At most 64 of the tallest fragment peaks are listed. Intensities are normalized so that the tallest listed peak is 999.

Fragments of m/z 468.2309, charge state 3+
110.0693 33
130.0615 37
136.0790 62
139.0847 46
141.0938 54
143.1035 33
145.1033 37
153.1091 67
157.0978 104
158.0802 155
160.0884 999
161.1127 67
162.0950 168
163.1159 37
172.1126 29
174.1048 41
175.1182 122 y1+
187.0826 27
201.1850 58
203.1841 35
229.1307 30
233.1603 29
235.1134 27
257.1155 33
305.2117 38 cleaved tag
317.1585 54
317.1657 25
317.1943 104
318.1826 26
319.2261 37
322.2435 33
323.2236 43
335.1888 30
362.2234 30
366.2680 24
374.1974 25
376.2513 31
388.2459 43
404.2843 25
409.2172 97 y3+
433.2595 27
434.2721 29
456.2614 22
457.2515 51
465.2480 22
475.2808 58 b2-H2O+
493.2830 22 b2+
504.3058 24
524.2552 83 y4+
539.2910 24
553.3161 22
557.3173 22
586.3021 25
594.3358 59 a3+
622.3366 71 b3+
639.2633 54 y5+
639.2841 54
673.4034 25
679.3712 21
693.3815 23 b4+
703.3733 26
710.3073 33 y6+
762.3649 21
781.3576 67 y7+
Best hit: (itraq8)-TSEAADDSFR (prob. 0.99)
Molecular formula: C51[13C]7H91N16[15N]O23; Calculated monoisotopic mass: 1401.6679 Da; Mass error: +2.1 ppm; Matched intensity: 19%; Bonds covered: 7 of 9; Protein's organism: Mus musculus; Stretches of unproven order: T1-S2, S8-F9

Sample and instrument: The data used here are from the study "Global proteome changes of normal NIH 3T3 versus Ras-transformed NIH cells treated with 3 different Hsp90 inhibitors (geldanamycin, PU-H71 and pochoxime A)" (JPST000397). Organism of origin: Mus musculus. Sample details: material: cultured fibroblast cells; time: 24 h treatment; medium: DMEM with 10% fetal bovine serum; mixed in run: normal NIH-3T3 and Ras-transformed NIH-3T3 cells treated with vehicle (DMSO), geldanamycin, PU-H71 or pochoxime A. Protease: trypsin. Run on TripleTOF 5600.